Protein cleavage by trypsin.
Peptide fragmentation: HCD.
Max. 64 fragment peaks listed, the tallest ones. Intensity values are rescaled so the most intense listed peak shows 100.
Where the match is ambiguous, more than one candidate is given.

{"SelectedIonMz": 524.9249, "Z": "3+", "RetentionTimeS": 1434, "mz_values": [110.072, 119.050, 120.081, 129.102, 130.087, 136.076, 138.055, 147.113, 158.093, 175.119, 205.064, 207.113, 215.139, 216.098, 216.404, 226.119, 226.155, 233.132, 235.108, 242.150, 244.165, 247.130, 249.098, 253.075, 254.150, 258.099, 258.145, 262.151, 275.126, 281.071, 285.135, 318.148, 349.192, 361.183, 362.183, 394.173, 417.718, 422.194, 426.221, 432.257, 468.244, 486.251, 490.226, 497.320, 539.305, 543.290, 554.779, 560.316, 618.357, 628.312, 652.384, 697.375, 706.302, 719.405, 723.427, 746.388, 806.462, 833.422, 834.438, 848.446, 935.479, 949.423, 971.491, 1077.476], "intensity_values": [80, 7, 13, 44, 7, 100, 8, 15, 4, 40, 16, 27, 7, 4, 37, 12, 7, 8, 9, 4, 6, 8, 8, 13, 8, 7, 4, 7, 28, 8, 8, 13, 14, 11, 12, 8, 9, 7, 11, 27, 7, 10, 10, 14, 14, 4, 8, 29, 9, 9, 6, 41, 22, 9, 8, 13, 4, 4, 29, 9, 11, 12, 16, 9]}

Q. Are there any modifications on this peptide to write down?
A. Yes, as follows: oxidation on M1.

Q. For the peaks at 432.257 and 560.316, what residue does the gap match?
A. The residue matching the gap of 128.059 is glutamine (Q), residue mass 128.059.

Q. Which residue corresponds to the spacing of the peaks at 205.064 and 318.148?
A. The separation is 113.084, consistent with leucine or isoleucine (L/I) at residue mass 113.084.

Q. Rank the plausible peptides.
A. M(ox)GLFHHHHQGLSR
P(correct): 0.99
Next best: none close

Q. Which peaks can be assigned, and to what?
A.
immonium H: 110.072
immonium F: 120.081
y1-NH3+: 158.093
y1+: 175.119
b2+: 205.064
b3-CH4SO+: 254.150
int. GLS: 258.145
y2+: 262.151
b3+: 318.148
y6++: 349.192
y7++: 417.718
int. FHH: 422.194
y4+: 432.257
y8++: 486.251
y5-NH3+: 543.290
y9++: 554.779
y5+: 560.316
y10++: 628.312
y6+: 697.375
y7+: 834.438
y8+: 971.491
Apparently also in the isolation window: YAM(ox)LQDKSEEGER [z=3] - b2+ 235.108, y3+ 361.183, y4+ 490.226, y6+ 706.302, y8+ 949.423, y9+ 1077.476